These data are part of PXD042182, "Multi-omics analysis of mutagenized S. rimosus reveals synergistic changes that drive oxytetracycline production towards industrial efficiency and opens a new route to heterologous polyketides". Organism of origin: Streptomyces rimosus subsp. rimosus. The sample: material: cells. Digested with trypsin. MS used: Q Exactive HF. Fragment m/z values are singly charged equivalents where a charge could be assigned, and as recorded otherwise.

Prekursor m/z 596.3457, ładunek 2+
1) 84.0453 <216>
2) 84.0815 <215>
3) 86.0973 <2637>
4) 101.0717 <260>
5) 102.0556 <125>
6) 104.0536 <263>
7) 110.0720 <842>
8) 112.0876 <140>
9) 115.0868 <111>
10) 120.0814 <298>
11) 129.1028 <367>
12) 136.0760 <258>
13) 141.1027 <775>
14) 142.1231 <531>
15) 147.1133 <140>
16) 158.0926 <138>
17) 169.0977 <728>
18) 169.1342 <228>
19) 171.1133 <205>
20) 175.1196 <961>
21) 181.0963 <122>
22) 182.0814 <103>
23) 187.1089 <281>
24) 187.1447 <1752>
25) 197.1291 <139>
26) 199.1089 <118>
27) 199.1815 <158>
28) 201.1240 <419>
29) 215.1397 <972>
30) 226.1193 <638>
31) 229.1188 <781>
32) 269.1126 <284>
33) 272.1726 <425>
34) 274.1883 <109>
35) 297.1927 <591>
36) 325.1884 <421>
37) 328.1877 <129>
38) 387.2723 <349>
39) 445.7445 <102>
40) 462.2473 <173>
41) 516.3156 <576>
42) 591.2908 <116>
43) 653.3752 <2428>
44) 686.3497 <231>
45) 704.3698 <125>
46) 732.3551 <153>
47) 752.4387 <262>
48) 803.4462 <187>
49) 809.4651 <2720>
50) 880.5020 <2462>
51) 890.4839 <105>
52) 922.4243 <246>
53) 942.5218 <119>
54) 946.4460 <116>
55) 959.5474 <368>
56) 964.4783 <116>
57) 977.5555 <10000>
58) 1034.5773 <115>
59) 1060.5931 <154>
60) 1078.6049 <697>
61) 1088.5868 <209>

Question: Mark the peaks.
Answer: 977.5555 -> y9 | 809.4651 -> y7 | 86.0973 -> imm L/I | 880.5020 -> y8 | 653.3752 -> y5 | 187.1447 -> a2 | 215.1397 -> b2 | 175.1196 -> y1 | 110.0720 -> imm H | 141.1027 -> int PA-CO | 169.0977 -> int PA | 1078.6049 -> y10 | 226.1193 -> int PAG | 516.3156 -> y4 | 325.1884 -> int PAGV | 959.5474 -> y9-H2O | 387.2723 -> y3 | 752.4387 -> y6 | 84.0453 -> imm E-H2O | 171.1133 -> int TP-CO | 462.2473 -> int PAGVH | 1060.5931 -> y10-H2O | 112.0876 -> imm R-NH3 | 197.1291 -> b2-H2O | 158.0926 -> y1-NH3 | 102.0556 -> imm E | 181.0963 -> int TP-H2O | 199.1089 -> int TP | 591.2908 -> int PAGVHE | 274.1883 -> y2

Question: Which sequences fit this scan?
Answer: ITPAGVHELVR
Assignment confidence: firm, 99%
Also possible: n/a

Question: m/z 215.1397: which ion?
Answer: Ion b2 is the peak at m/z 215.1397: the first 2 residues (IT), charge 1+.

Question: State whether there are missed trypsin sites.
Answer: None were missed.

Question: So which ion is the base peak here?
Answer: m/z 977.5555 is identified as y9, representing the last 9 residues (PAGVHELVR), charge 1+.

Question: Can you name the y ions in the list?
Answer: y1, y2, y3, y4, y5, y6, y7, y8, y9 and y10.